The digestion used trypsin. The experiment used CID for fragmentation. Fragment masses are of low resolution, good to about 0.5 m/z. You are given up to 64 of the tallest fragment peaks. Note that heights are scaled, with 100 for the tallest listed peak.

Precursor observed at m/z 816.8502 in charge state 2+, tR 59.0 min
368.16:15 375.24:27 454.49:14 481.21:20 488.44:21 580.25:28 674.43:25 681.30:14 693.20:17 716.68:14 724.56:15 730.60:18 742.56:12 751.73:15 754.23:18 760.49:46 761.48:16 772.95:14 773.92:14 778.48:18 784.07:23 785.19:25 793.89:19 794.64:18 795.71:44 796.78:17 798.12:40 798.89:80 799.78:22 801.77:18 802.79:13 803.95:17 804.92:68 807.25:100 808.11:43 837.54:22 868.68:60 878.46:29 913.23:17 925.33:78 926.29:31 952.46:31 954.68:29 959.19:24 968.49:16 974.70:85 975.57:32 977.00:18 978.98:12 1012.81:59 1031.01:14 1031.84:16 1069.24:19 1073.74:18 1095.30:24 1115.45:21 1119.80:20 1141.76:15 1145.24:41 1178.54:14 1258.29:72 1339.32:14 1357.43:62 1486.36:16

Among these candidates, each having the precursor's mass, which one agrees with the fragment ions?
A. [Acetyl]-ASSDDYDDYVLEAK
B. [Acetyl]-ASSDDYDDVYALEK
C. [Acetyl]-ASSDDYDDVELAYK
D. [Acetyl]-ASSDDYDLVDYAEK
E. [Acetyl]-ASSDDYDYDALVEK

Choose E, [Acetyl]-ASSDDYDYDALVEK.

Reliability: 0.99
What each peak is: 375.24 is y3, 488.44 is y4, 674.43 is y6, 837.54 is y7, 952.46 is y8, 1115.45 is y9, 716.68 is y12²⁺, 760.49 is y13²⁺, 681.30 is b6, 959.19 is b8, 1145.24 is b10, 1258.29 is b11, 1357.43 is b12, 1486.36 is b13, 1339.32 is b12-H2O